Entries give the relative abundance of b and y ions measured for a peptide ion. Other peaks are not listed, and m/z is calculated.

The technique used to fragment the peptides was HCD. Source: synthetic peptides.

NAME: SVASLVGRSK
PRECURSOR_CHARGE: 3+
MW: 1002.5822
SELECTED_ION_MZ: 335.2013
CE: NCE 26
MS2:
147.113, 10% y1
187.108, 25% b2
234.145, 2% y2
258.145, 3% b3
273.672, 8% y5++
330.214, 27% y6++
373.730, 30% y7++
390.246, 2% y3
409.248, 52% y8++
429.246, 4% b9++
447.267, 73% y4
458.782, 3% y9++
546.336, 100% y5
557.329, 8% b6
659.420, 35% y6
746.452, 14% y7
817.489, 1% y8
//

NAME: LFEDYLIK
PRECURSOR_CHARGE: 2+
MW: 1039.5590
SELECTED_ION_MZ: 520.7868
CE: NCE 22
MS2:
147.113, 4% y1
260.197, 3% y2
261.160, 38% b2
373.281, 1% y3
390.202, 3% b3
464.245, 8% y7++
505.229, 1% b4
536.344, 3% y4
651.371, 10% y5
780.414, 100% y6
894.461, 2% b7
927.482, 36% y7
//

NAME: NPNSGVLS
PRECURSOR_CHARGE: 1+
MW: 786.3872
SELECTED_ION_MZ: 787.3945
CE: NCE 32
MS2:
212.103, 100% b2
219.134, 16% y2
326.146, 23% b3
413.178, 48% b4
470.199, 46% b5
569.268, 70% b6
673.352, 20% y7
682.352, 33% b7
//

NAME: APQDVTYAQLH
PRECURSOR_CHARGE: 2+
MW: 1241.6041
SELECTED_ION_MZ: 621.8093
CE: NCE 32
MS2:
156.077, 100% y1
169.097, 38% b2
269.161, 54% y2
297.156, 7% b3
397.219, 11% y3
412.183, 26% b4
468.257, 38% y4
473.735, 6% y8++
511.251, 17% b5
586.291, 93% y10++
612.299, 12% b6
631.320, 31% y5
732.367, 57% y6
831.436, 26% y7
946.463, 54% y8
1074.521, 19% y9
//

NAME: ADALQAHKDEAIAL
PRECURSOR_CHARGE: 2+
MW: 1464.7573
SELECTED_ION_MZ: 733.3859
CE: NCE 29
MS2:
132.102, 12% y1
187.071, 18% b2
203.139, 33% y2
258.108, 66% b3
316.223, 4% y3
371.193, 20% b4
475.738, 7% b9++
499.251, 10% b5
540.259, 26% b10++
548.293, 1% y10++
570.288, 6% b6
575.778, 100% b11++
604.835, 2% y11++
631.330, 3% y6
632.320, 51% b12++
640.354, 7% y12++
667.839, 27% b13++
707.347, 10% b7
759.425, 5% y7
835.442, 7% b8
896.484, 9% y8
950.469, 5% b9
967.521, 10% y9
1079.512, 12% b10
1095.579, 5% y10
1150.549, 38% b11
1208.663, 1% y11
1263.633, 17% b12
1334.670, 2% b13
//